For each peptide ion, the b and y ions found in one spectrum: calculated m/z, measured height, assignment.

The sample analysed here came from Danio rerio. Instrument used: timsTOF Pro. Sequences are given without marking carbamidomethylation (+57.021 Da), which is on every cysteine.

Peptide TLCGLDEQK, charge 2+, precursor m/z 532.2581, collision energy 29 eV
mass_to_charge = 275.171 | int = 40 | ion = y2
mass_to_charge = 375.170 | int = 60 | ion = b3
mass_to_charge = 404.214 | int = 55 | ion = y3
mass_to_charge = 432.191 | int = 9 | ion = b4
mass_to_charge = 519.241 | int = 62 | ion = y4
mass_to_charge = 545.275 | int = 11 | ion = b5
mass_to_charge = 632.325 | int = 58 | ion = y5
mass_to_charge = 689.346 | int = 100 | ion = y6
mass_to_charge = 849.377 | int = 75 | ion = y7
mass_to_charge = 962.461 | int = 21 | ion = y8

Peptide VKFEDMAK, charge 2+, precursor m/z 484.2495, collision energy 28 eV
mass_to_charge = 218.150 | int = 3 | ion = y2
mass_to_charge = 228.171 | int = 13 | ion = b2
mass_to_charge = 349.190 | int = 28 | ion = y3
mass_to_charge = 375.239 | int = 24 | ion = b3
mass_to_charge = 464.217 | int = 45 | ion = y4
mass_to_charge = 504.282 | int = 3 | ion = b4
mass_to_charge = 593.260 | int = 43 | ion = y5
mass_to_charge = 619.309 | int = 4 | ion = b5
mass_to_charge = 740.328 | int = 100 | ion = y6
mass_to_charge = 750.349 | int = 7 | ion = b6
mass_to_charge = 821.386 | int = 14 | ion = b7
mass_to_charge = 868.423 | int = 17 | ion = y7

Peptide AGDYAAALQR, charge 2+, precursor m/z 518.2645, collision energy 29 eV
mass_to_charge = 244.093 | int = 19 | ion = b3
mass_to_charge = 303.178 | int = 36 | ion = y2
mass_to_charge = 407.156 | int = 14 | ion = b4
mass_to_charge = 416.262 | int = 40 | ion = y3
mass_to_charge = 478.193 | int = 25 | ion = b5
mass_to_charge = 487.299 | int = 58 | ion = y4
mass_to_charge = 549.230 | int = 11 | ion = b6
mass_to_charge = 558.336 | int = 70 | ion = y5
mass_to_charge = 620.267 | int = 4 | ion = b7
mass_to_charge = 629.373 | int = 100 | ion = y6
mass_to_charge = 733.352 | int = 4 | ion = b8
mass_to_charge = 792.436 | int = 9 | ion = y7
mass_to_charge = 907.463 | int = 34 | ion = y8
mass_to_charge = 964.485 | int = 16 | ion = y9

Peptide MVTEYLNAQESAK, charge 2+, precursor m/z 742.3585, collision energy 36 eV
mass_to_charge = 231.116 | int = 89 | ion = b2
mass_to_charge = 305.182 | int = 50 | ion = y3
mass_to_charge = 332.164 | int = 33 | ion = b3
mass_to_charge = 434.225 | int = 70 | ion = y4
mass_to_charge = 461.206 | int = 100 | ion = b4
mass_to_charge = 562.283 | int = 67 | ion = y5
mass_to_charge = 624.270 | int = 74 | ion = b5
mass_to_charge = 633.320 | int = 57 | ion = y6
mass_to_charge = 747.363 | int = 83 | ion = y7
mass_to_charge = 860.447 | int = 52 | ion = y8
mass_to_charge = 1023.511 | int = 72 | ion = y9
mass_to_charge = 1152.553 | int = 19 | ion = y10
mass_to_charge = 1253.601 | int = 17 | ion = y11
mass_to_charge = 1352.669 | int = 100 | ion = y12

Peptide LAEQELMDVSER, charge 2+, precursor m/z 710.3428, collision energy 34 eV
mass_to_charge = 304.162 | int = 23 | ion = y2
mass_to_charge = 314.171 | int = 33 | ion = b3
mass_to_charge = 391.194 | int = 52 | ion = y3
mass_to_charge = 442.230 | int = 33 | ion = b4
mass_to_charge = 490.262 | int = 50 | ion = y4
mass_to_charge = 571.272 | int = 45 | ion = b5
mass_to_charge = 605.289 | int = 100 | ion = y5
mass_to_charge = 684.356 | int = 37 | ion = b6
mass_to_charge = 736.329 | int = 54 | ion = y6
mass_to_charge = 815.397 | int = 9 | ion = b7
mass_to_charge = 849.413 | int = 67 | ion = y7
mass_to_charge = 978.456 | int = 33 | ion = y8
mass_to_charge = 1106.515 | int = 35 | ion = y9
mass_to_charge = 1235.557 | int = 49 | ion = y10

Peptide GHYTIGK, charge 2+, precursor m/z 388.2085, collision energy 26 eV
mass_to_charge = 195.088 | int = 43 | ion = b2
mass_to_charge = 204.134 | int = 26 | ion = y2
mass_to_charge = 317.218 | int = 59 | ion = y3
mass_to_charge = 358.151 | int = 100 | ion = b3
mass_to_charge = 418.266 | int = 98 | ion = y4
mass_to_charge = 459.199 | int = 54 | ion = b4
mass_to_charge = 572.283 | int = 11 | ion = b5
mass_to_charge = 581.329 | int = 76 | ion = y5
mass_to_charge = 629.304 | int = 52 | ion = b6

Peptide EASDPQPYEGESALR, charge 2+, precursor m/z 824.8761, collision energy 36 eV
mass_to_charge = 201.087 | int = 39 | ion = b2
mass_to_charge = 288.119 | int = 47 | ion = b3
mass_to_charge = 288.203 | int = 15 | ion = y2
mass_to_charge = 359.240 | int = 18 | ion = y3
mass_to_charge = 403.146 | int = 100 | ion = b4
mass_to_charge = 446.272 | int = 29 | ion = y4
mass_to_charge = 500.199 | int = 27 | ion = b5
mass_to_charge = 575.315 | int = 8 | ion = y5
mass_to_charge = 628.257 | int = 92 | ion = b6
mass_to_charge = 632.336 | int = 47 | ion = y6
mass_to_charge = 725.310 | int = 23 | ion = b7
mass_to_charge = 761.379 | int = 32 | ion = y7
mass_to_charge = 888.373 | int = 23 | ion = b8
mass_to_charge = 924.442 | int = 8 | ion = y8
mass_to_charge = 1017.416 | int = 56 | ion = b9
mass_to_charge = 1021.495 | int = 76 | ion = y9
mass_to_charge = 1149.553 | int = 16 | ion = y10
mass_to_charge = 1246.606 | int = 17 | ion = y11
mass_to_charge = 1361.633 | int = 8 | ion = y12
mass_to_charge = 1448.665 | int = 14 | ion = y13

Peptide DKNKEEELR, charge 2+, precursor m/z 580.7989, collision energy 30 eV
mass_to_charge = 244.129 | int = 30 | ion = b2
mass_to_charge = 288.203 | int = 64 | ion = y2
mass_to_charge = 358.172 | int = 59 | ion = b3
mass_to_charge = 417.246 | int = 28 | ion = y3
mass_to_charge = 486.267 | int = 64 | ion = b4
mass_to_charge = 546.288 | int = 41 | ion = y4
mass_to_charge = 615.310 | int = 19 | ion = b5
mass_to_charge = 675.331 | int = 100 | ion = y5
mass_to_charge = 744.352 | int = 14 | ion = b6
mass_to_charge = 803.426 | int = 53 | ion = y6
mass_to_charge = 873.395 | int = 24 | ion = b7
mass_to_charge = 917.469 | int = 39 | ion = y7
mass_to_charge = 986.479 | int = 15 | ion = b8

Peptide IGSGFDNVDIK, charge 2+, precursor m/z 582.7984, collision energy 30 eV
mass_to_charge = 258.145 | int = 46 | ion = b3
mass_to_charge = 260.197 | int = 75 | ion = y2
mass_to_charge = 315.166 | int = 43 | ion = b4
mass_to_charge = 375.224 | int = 54 | ion = y3
mass_to_charge = 474.292 | int = 24 | ion = y4
mass_to_charge = 577.262 | int = 62 | ion = b6
mass_to_charge = 588.335 | int = 33 | ion = y5
mass_to_charge = 703.362 | int = 12 | ion = y6
mass_to_charge = 790.373 | int = 43 | ion = b8
mass_to_charge = 850.430 | int = 11 | ion = y7
mass_to_charge = 905.400 | int = 25 | ion = b9
mass_to_charge = 907.452 | int = 37 | ion = y8
mass_to_charge = 994.484 | int = 100 | ion = y9
mass_to_charge = 1051.505 | int = 23 | ion = y10

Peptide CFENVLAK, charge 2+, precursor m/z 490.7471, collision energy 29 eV
mass_to_charge = 218.150 | int = 38 | ion = y2
mass_to_charge = 308.106 | int = 14 | ion = b2
mass_to_charge = 331.234 | int = 13 | ion = y3
mass_to_charge = 430.302 | int = 13 | ion = y4
mass_to_charge = 437.149 | int = 25 | ion = b3
mass_to_charge = 544.345 | int = 36 | ion = y5
mass_to_charge = 551.192 | int = 49 | ion = b4
mass_to_charge = 650.260 | int = 6 | ion = b5
mass_to_charge = 673.388 | int = 100 | ion = y6
mass_to_charge = 763.344 | int = 22 | ion = b6
mass_to_charge = 820.456 | int = 36 | ion = y7
mass_to_charge = 834.381 | int = 25 | ion = b7

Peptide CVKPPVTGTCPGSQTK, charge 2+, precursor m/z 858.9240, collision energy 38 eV
mass_to_charge = 260.106 | int = 98 | ion = b2
mass_to_charge = 388.201 | int = 59 | ion = b3
mass_to_charge = 463.251 | int = 56 | ion = y4
mass_to_charge = 485.254 | int = 36 | ion = b4
mass_to_charge = 582.307 | int = 14 | ion = b5
mass_to_charge = 617.325 | int = 100 | ion = y6
mass_to_charge = 681.375 | int = 70 | ion = b6
mass_to_charge = 777.356 | int = 58 | ion = y7
mass_to_charge = 935.425 | int = 50 | ion = y9
mass_to_charge = 940.492 | int = 25 | ion = b9
mass_to_charge = 1036.473 | int = 61 | ion = y10
mass_to_charge = 1100.523 | int = 17 | ion = b10
mass_to_charge = 1329.647 | int = 17 | ion = y13

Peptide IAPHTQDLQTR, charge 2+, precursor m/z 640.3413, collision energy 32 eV
mass_to_charge = 185.128 | int = 1 | ion = b2
mass_to_charge = 276.167 | int = 5 | ion = y2
mass_to_charge = 282.181 | int = 6 | ion = b3
mass_to_charge = 404.225 | int = 12 | ion = y3
mass_to_charge = 419.240 | int = 15 | ion = b4
mass_to_charge = 517.309 | int = 31 | ion = y4
mass_to_charge = 520.288 | int = 8 | ion = b5
mass_to_charge = 632.336 | int = 11 | ion = y5
mass_to_charge = 648.346 | int = 7 | ion = b6
mass_to_charge = 760.395 | int = 39 | ion = y6
mass_to_charge = 763.373 | int = 4 | ion = b7
mass_to_charge = 861.442 | int = 100 | ion = y7
mass_to_charge = 876.457 | int = 3 | ion = b8
mass_to_charge = 998.501 | int = 15 | ion = y8
mass_to_charge = 1004.516 | int = 3 | ion = b9
mass_to_charge = 1095.554 | int = 8 | ion = y9
mass_to_charge = 1105.564 | int = 5 | ion = b10
mass_to_charge = 1166.591 | int = 3 | ion = y10

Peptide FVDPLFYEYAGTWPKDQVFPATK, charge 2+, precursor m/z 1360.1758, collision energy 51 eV
mass_to_charge = 416.250 | int = 100 | ion = y4
mass_to_charge = 563.319 | int = 46 | ion = y5
mass_to_charge = 662.387 | int = 47 | ion = y6
mass_to_charge = 719.376 | int = 19 | ion = b6
mass_to_charge = 790.446 | int = 29 | ion = y7
mass_to_charge = 882.440 | int = 12 | ion = b7
mass_to_charge = 1011.482 | int = 65 | ion = b8
mass_to_charge = 1130.620 | int = 14 | ion = y10
mass_to_charge = 1245.583 | int = 72 | ion = b10

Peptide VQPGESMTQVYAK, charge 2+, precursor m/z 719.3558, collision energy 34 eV
mass_to_charge = 228.134 | int = 32 | ion = b2
mass_to_charge = 381.213 | int = 100 | ion = y3
mass_to_charge = 382.208 | int = 79 | ion = b4
mass_to_charge = 480.282 | int = 61 | ion = y4
mass_to_charge = 608.340 | int = 18 | ion = y5
mass_to_charge = 709.388 | int = 42 | ion = y6
mass_to_charge = 830.371 | int = 68 | ion = b8
mass_to_charge = 840.428 | int = 70 | ion = y7
mass_to_charge = 927.460 | int = 39 | ion = y8
mass_to_charge = 1056.503 | int = 35 | ion = y9
mass_to_charge = 1113.525 | int = 37 | ion = y10
mass_to_charge = 1210.577 | int = 32 | ion = y11